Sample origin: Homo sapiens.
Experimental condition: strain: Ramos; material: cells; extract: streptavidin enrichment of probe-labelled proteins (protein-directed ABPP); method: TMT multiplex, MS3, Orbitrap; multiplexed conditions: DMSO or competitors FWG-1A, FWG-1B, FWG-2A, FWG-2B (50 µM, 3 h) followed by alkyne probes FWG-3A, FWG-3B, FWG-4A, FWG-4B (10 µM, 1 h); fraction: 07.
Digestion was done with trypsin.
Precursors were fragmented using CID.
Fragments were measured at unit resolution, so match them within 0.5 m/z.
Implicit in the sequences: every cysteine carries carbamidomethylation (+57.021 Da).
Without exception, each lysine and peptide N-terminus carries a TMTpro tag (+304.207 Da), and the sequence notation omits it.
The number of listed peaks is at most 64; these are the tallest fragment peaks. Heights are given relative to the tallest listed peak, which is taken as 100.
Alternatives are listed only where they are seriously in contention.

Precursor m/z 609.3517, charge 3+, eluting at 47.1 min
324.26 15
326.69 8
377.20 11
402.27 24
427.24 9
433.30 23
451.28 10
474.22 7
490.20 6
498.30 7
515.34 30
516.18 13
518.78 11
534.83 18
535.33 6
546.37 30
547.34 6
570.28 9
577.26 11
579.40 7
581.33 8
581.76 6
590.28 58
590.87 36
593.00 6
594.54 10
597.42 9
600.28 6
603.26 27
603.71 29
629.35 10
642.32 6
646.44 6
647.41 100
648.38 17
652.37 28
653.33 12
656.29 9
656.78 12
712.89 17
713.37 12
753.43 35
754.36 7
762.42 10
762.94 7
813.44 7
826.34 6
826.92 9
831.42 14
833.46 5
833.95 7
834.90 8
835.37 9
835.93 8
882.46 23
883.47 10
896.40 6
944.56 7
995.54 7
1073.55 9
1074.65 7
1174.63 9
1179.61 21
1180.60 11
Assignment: QITPSLETHLVQR
Confidence: 0.99
Competing matches: -
Mods: only the fixed ones | Explained intensity: 66% | Bonds covered: 11 of 12 | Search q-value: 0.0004 | Neutral mass: 1825.033 Da | Stretches of unproven order: P4-S5
Labelled peaks: {"402.27": "y(3)", "515.34": "y(4)", "652.37": "y(5)", "753.43": "y(6)", "377.20": "y(6)^2", "882.46": "y(7)", "995.54": "y(8)", "1179.61": "y(10)", "590.28": "y(10)^2", "433.30": "b(1)", "546.37": "b(2)", "647.41": "b(3)", "831.42": "b(5)", "944.56": "b(6)", "1073.55": "b(7)", "1174.63": "b(8)", "656.78": "b(9)^2", "712.89": "b(10)^2", "762.42": "b(11)^2", "826.92": "b(12)^2", "581.33": "y(10)-18^2", "629.35": "b(3)-18", "813.44": "b(5)-18", "603.71": "precursor-18^3", "516.18": "y(4) M+1", "547.34": "b(2) M+1", "648.38": "b(3) M+1", "653.33": "y(5) M+1", "754.36": "y(6) M+1", "883.47": "y(7) M+1", "1074.65": "b(7) M+1", "1180.60": "y(10) M+1"}